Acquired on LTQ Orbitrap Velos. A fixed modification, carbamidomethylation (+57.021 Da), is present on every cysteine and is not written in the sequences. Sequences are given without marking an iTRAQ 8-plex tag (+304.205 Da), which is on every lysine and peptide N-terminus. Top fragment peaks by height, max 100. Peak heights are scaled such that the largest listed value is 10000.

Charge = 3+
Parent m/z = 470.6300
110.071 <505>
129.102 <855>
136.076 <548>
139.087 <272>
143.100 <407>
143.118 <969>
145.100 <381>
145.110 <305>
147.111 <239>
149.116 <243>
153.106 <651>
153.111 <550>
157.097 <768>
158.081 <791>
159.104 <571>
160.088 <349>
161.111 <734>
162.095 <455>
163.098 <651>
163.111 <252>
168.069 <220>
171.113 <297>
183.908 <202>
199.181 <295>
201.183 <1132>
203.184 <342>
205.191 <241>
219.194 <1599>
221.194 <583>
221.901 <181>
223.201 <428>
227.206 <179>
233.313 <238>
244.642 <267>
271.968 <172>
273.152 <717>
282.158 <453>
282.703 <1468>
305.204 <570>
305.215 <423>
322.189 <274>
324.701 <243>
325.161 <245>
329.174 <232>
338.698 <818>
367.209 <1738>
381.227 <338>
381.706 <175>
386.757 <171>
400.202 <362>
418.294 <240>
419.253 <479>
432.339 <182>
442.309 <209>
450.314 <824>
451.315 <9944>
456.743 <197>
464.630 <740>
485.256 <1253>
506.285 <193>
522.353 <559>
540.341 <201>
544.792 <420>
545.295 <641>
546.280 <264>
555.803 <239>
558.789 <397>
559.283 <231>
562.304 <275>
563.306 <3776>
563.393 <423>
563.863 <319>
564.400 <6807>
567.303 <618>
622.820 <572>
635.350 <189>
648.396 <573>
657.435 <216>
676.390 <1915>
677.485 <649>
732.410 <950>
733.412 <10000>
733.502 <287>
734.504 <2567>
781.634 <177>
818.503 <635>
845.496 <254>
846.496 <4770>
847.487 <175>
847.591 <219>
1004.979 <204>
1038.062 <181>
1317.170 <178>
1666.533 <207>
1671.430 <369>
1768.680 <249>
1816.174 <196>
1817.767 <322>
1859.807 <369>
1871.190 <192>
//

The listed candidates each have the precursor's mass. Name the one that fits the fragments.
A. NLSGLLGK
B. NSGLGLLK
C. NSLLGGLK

Which one? B, NSGLGLLK.

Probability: 90%
Ions assigned: y1+ 451.315, y2+ 564.400, y2++ 282.703, y3+ 677.485, y4+ 734.504, y5+ 847.591, b1+ 419.253, b2+ 506.285, b3+ 563.306, b4+ 676.390, b5+ 733.412, b6+ 846.496, b3-H2O+ 545.295, b3-NH3+ 546.280, a4+ 648.396, a6+ 818.503, p-H2O+++ 464.630, GL-CO internal 143.118, GL internal 171.113, intact tag 305.215, b6+ 13C 847.487